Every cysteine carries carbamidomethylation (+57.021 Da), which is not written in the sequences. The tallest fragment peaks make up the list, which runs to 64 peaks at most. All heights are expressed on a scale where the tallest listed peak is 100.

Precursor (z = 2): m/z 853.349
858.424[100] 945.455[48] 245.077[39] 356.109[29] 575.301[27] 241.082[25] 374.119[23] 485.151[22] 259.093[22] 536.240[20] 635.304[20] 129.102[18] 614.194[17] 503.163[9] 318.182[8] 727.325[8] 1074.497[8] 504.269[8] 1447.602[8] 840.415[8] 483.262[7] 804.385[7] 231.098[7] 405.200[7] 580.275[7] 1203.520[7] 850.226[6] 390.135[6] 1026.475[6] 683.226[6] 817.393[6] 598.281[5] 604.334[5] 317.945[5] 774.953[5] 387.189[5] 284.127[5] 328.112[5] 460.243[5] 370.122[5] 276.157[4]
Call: EEDEEESPGQ[+0.9840]AKDEL [very likely, 95%]
Chemical formula: C68H104N16O35 | Theoretical neutral mass: 1704.6850 Da | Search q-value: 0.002
Fragment annotation:
858.42  y(8)
945.46  y(9)
245.08  int ED
356.11  b(3)-H2O
575.30  y(5)
241.08  b(2)-H2O
374.12  b(3)
485.15  b(4)-H2O
259.09  b(2)
614.19  b(5)-H2O
503.16  b(4)
1074.50  y(10)
504.27  y(4)
1447.60  y(13)
840.42  y(8)-H2O
231.10  a(2)
1203.52  y(11)
598.28  int PGQ[+0.9840]AKD
284.13  int PGQ[+0.9840]

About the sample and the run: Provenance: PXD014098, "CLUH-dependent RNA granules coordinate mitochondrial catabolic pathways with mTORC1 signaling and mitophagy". The origin of the sample is Mus musculus. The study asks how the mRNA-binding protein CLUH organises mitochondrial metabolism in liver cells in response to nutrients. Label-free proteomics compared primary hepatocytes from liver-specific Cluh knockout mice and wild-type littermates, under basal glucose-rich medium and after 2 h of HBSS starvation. Recorded for this sample: material: primary hepatocytes; genotype: liver-specific Cluh knockout. The sample was digested using trypsin. The peptide ions were fragmented by HCD; the mass spectrometer was Q Exactive.